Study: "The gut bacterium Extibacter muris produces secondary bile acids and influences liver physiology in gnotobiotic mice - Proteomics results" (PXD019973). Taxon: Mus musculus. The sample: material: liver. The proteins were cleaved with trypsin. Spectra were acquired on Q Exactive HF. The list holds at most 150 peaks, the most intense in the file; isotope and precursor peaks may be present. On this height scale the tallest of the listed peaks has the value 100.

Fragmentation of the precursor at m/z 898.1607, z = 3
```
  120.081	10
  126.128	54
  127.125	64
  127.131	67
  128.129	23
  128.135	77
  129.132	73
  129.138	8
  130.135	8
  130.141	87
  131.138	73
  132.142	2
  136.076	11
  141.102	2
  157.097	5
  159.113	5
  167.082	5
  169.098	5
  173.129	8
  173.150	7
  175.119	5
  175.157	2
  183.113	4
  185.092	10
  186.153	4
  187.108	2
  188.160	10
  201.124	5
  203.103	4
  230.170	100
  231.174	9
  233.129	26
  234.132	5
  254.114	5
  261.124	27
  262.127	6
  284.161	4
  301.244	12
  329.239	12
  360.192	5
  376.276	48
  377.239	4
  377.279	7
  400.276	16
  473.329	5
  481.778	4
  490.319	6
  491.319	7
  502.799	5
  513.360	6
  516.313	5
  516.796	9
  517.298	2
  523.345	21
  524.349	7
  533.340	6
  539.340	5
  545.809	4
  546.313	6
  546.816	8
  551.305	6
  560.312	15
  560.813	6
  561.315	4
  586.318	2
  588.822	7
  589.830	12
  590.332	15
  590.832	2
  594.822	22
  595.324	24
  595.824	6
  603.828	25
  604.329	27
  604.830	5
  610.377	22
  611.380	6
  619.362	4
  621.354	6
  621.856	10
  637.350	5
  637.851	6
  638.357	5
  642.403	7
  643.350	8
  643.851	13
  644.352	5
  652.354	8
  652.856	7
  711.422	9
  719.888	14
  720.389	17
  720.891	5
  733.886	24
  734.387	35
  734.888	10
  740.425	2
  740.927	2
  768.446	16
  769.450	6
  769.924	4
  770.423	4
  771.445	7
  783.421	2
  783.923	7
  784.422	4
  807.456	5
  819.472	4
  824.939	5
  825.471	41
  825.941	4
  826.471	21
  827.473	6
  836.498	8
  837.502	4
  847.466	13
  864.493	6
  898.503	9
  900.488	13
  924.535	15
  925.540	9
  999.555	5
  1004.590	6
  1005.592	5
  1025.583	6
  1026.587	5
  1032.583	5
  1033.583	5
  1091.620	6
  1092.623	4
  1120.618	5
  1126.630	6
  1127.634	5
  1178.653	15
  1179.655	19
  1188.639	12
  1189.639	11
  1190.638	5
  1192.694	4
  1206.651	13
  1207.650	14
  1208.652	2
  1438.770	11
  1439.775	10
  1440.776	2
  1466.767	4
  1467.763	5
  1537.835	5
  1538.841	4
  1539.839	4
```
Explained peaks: 376.276: y1, 490.319: y2, 619.362: y3, 1192.694: y6, 740.425: y9^2, 847.466: y11^2, 329.239: b1, 400.276: b2, 513.360: b3, 642.403: b4, 771.445: b5, 900.488: b6, 999.555: b7, 301.244: a1, 230.170: intact tag, 126.128: reporter, 127.125: reporter, 127.131: reporter, 128.129: reporter, 128.135: reporter, 129.132: reporter, 129.138: reporter, 130.135: reporter, 130.141: reporter, 131.138: reporter, 132.142: reporter M+1, 231.174: intact tag M+1, 377.279: y1 M+1, 740.927: y9^2 M+1
Possible identities:
#1 [+229.1629]-VALEEEVVDSSISEK[+229.1629]ENK[+229.1629] | 90%
Modified residues: a TMT 6/10/11-plex tag on the N-terminus, a TMT 6/10/11-plex tag on K15 and a TMT 6/10/11-plex tag on K18
Chemical formula: C108[13C]12H201N24[15N]3O41
Calculated monoisotopic mass: 2691.4787 Da
Mass error: -6.8 ppm
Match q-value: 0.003
Protein match: Polymeric immunoglobulin receptor (Pigr, O70570)
Position in protein: 585-602
Protein's organism: Mus musculus
Observed mass: 2691.460 Da
Likely interfering peptide: [+229.1629]-FRPSFPASSPYVTTVGGTSFK[+229.1629] (3+, m/z 897.82): 523.345: y2, 533.340: b2, 610.377: y3, 711.422: y4, 768.446: y5, 825.471: y6, 864.493: b5, 924.535: y7, 1025.583: y8, 1032.583: b7, 1126.630: y9, 1206.651: b9, 1466.767: b11